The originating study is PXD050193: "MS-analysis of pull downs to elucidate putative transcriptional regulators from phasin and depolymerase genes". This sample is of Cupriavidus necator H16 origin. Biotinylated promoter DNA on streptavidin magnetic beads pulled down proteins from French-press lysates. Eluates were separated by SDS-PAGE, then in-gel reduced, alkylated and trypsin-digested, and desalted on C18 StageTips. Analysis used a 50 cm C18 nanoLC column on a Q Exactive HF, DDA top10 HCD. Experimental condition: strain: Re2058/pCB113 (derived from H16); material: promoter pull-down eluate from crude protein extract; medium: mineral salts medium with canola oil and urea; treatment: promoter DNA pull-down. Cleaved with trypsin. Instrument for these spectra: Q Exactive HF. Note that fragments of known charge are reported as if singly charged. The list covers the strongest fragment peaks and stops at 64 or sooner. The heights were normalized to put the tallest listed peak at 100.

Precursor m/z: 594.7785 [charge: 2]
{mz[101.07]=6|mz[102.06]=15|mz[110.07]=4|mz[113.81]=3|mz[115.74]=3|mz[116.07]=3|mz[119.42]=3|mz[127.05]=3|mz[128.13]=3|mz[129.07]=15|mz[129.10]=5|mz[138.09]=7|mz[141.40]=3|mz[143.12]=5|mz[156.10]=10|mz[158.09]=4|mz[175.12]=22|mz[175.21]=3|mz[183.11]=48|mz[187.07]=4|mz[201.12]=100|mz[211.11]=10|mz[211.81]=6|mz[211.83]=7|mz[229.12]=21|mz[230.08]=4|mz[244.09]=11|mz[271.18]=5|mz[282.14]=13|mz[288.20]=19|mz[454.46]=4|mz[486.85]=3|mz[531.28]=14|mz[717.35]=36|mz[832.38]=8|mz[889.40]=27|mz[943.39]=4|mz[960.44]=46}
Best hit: EVAGDGENEIR (99%)
PTMs: none | Intensity explained: 75% | Backbone bonds with an ion: 7 of 10 | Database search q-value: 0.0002 | Protein match: Glutamate synthase [NADPH] small chain (gltD, Q0K673) | Order not shown by the fragments: E1-V2, G6-E7, N8-E9
Fragment ions:
ion	m/z
a2+	201.12
y9+	960.44
y6+	717.35
y8+	889.40
y1+	175.12
b2+	229.12
y2+	288.20
int(AG)	129.07
a1+	102.06
y4+	531.28
b3-H2O+	282.14
int(EN)	244.09
b2-H2O+	211.11
y7+	832.38
int(AG-CO)	101.07
y2-NH3+	271.18
y1-NH3+	158.09
int(GE)	187.07
int(GDG)	230.08